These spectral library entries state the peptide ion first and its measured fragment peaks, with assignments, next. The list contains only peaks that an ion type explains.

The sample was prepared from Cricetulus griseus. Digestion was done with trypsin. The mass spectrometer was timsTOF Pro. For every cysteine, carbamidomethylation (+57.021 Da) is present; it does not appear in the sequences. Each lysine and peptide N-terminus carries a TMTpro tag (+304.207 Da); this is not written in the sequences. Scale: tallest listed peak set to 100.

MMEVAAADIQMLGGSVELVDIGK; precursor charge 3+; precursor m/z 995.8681
101.072  4% Q immonium
104.055  5% M immonium
342.200  4% int. VEL
373.192  11% int. IQM
428.210  9% int. ADIQ
451.320  26% y1
508.338  100% y2
567.290  7% b2
621.422  27% y3
696.340  23% b3
736.453  73% y4
795.410  37% b4
835.517  51% y5
866.443  73% b5
937.477  57% b6
948.607  23% y6
1008.513  70% b7
1077.643  16% y7
1123.543  60% b8
1236.632  88% b9
1359.763  5% y11-18
1364.669  47% b10
1377.786  10% y11
1477.726  13% b11-18
1495.721  92% b11
1608.805  14% b12
1665.824  9% b13
Assignment confidence: 99%

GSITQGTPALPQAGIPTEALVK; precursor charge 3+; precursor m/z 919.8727
297.157  6% int. PQA
399.188  12% int. PTEA
451.319  31% y1
467.263  26% int. PQAGI
550.387  23% y2
562.348  10% b3
611.337  6% int. PTEALV
663.466  22% y3
791.450  12% b5
848.487  37% b6
863.549  4% y5
931.509  16% b7-18
949.527  73% b7
964.601  6% y6
1043.643  10% y7-18
1061.654  100% y7
1099.605  14% b9-18
1117.611  23% b9
1202.706  5% a10
1230.709  64% b10
1438.783  4% b12-17
1527.905  44% y12
Assignment confidence: 99%